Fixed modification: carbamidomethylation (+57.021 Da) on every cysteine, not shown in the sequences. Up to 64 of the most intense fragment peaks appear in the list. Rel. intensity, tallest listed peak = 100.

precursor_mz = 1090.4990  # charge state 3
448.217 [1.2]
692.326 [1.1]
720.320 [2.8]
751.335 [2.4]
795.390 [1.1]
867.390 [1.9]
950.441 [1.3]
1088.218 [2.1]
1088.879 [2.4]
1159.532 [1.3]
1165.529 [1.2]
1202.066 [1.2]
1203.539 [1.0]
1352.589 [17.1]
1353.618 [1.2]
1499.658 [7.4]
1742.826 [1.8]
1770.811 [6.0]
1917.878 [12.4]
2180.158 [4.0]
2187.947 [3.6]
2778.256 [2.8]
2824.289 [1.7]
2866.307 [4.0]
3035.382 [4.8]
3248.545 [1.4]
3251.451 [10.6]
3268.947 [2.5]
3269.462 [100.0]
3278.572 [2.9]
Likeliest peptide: SM(+15.99)GLSDLFSKPNFCGIFPEDSESFISDAR, 90%
Calculated mass: 3268.4693 Da
Cleavages seen: 9 of 28
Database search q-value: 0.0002
Observed mass: 3268.475 Da
Residues the ladder does not order: S1-M2, G3-S5, D6-L7, S9-K10, P11-I16, P18-E22, S23-I25, S26-R29
Peak assignments: y(4) (448.217), a(7) (692.326), b(7) (720.320), y(7) (795.390), b(8) (867.390), b(17)-H2O++ (950.441), y(12) (1352.589), y(13) (1499.658), a(16) (1742.826), b(16) (1770.811), b(17) (1917.878), y(19) (2187.947), y(24) (2778.256), y(27) (3035.382), parent (3269.462)

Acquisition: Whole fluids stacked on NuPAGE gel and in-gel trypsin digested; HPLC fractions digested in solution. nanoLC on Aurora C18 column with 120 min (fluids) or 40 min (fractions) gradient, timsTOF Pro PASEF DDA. Cleavage enzyme: trypsin. Analysis was carried out on timsTOF Pro.